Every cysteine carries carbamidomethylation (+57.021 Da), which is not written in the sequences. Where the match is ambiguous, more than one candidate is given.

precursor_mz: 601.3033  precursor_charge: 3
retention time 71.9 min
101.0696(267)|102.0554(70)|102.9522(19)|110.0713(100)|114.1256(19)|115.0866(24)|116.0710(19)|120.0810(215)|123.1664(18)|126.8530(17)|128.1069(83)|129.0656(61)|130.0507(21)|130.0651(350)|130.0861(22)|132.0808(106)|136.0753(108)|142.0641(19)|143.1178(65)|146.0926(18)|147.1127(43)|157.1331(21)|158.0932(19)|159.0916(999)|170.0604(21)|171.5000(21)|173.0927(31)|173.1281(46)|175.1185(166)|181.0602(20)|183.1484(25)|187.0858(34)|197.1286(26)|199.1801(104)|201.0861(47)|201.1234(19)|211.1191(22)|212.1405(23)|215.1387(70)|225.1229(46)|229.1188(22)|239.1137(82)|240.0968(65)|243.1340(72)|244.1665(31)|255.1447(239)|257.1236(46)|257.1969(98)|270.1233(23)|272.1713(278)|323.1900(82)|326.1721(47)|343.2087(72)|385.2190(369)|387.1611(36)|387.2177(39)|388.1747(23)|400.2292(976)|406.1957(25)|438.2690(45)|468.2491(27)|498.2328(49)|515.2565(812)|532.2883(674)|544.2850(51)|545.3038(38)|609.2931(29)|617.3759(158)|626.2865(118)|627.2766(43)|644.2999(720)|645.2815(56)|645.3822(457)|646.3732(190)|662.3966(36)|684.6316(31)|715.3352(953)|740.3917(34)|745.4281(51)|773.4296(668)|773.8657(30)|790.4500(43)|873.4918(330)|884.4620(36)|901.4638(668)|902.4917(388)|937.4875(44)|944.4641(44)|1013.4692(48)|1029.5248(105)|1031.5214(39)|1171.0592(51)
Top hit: RIDFIQQWAEN[Deamidated]GAPR
P(correct): 0.99
Formula: C80H120N24O24
Calculated monoisotopic mass: 1800.8907 Da
Error: -1.5 ppm
Intensity explained: 62%
Cleavages seen: 11 of 14
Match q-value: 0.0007
From protein: Dynein heavy chain at 16F (Dhc16F, Q9VWZ3)
Position in protein: 3892-3906
Organism: Drosophila melanogaster
Measured neutral mass: 1800.888 Da
Order not fixed by the main ion series: R1-D3, Q7-W8
Marked peaks:
101.0696  immonium Q
102.0554  immonium E
120.0810  immonium F
129.0656  GA internal
158.0932  y1-NH3
159.0916  immonium W
173.0927  AE-CO internal
175.1185  y1
201.0861  AE internal
201.1234  ID-CO internal
229.1188  ID internal
255.1447  y2-NH3
257.1236  QQ internal
272.1713  y2
323.1900  b5++
343.2087  y3
385.2190  b3
387.2177  b6++
400.2292  y4
498.2328  y5-NH3
515.2565  y5
532.2883  b4
544.2850  b8++
626.2865  y6-H2O
627.2766  y6-NH3
644.2999  y6
715.3352  y7
773.4296  b6
884.4620  b7-NH3

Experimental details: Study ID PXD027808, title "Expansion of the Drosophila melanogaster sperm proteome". Sampled organism(s): Drosophila melanogaster. Experimental condition: strain: w1118; material: sperm from seminal vesicles; time: 7 days old; medium: cornmeal medium. Enzyme used for proteolysis: trypsin. The measurements were made on Q Exactive.